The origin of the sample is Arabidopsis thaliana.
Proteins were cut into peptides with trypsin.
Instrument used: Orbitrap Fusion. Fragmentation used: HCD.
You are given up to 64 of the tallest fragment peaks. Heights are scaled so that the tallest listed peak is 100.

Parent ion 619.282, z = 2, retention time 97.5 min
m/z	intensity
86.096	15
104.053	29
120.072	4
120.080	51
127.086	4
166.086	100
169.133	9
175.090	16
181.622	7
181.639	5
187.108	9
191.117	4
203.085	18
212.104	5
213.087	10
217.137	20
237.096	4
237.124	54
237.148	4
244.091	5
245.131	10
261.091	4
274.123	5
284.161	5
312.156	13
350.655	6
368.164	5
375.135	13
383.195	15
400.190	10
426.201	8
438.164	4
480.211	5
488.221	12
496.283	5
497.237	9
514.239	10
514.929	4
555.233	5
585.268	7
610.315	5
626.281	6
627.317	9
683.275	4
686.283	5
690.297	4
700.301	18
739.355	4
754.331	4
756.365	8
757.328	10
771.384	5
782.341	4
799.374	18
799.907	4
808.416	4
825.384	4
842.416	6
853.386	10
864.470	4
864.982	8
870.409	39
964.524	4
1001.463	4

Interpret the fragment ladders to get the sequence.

The precursor's neutral mass is 1236.549 Da, given m/z 619.282 and charge 2+.

y series read C-terminus first; origin at water plus a proton (19.018):
y1 166.086: +147.068 = F
y2 237.124: +71.038 = A
y3 368.164: +131.040 = M
Delta mass, final y ion to intact peptide (MH+): 869.39 = residues not identified by this step

b series read N-terminus first; origin at a proton (1.007):
b2 245.131: +244.124 = possibly F + P, or L/I + M
b4 488.221: +243.090 = possibly D + Q, or E + N, or G + W
b5 585.268: +97.047 = P
b6 700.301: +115.033 = D
b7 799.374: +99.073 = V
b8 870.409: +71.035 = A
b9 1001.463: +131.054 = M
From the final b ion to the full peptide (MH+, water subtracted): 218.08 = possibly A + M(+15.99), or M + S

These singly charged ions give only part of the sequence: [244.124 Da][243.090 Da]PDVAMAF.

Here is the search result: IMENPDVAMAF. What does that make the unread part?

IM weighs 244.125, for the gap of 244.124.
EN weighs 243.086, for the gap of 243.090.
Calculated mass 1236.552 Da; observed 1236.549 Da.

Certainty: firm, 99%
Ions assigned:
- y1, 166.086
- y2, 237.124
- y3, 368.164
- b2, 245.131
- b4, 488.221
- b5, 585.268
- b6, 700.301
- b7, 799.374
- b8, 870.409
- b9, 1001.463
- b6-NH3, 683.275
- b7-NH3, 782.341
- b8-NH3, 853.386
- a2, 217.137
- a8, 842.416
- int AM-CO, 175.090
- int AM, 203.085
- int NP, 212.104
- int PD, 213.087
- int EN, 244.091
- int ME, 261.091
- int AMA, 274.123
- int PDV, 312.156
- int MEN, 375.135
- int PDVA, 383.195
- int NPDV, 426.201
- int PDVAM, 514.239
- imm(L/I), 86.096
- imm(M), 104.053
- imm(F), 120.080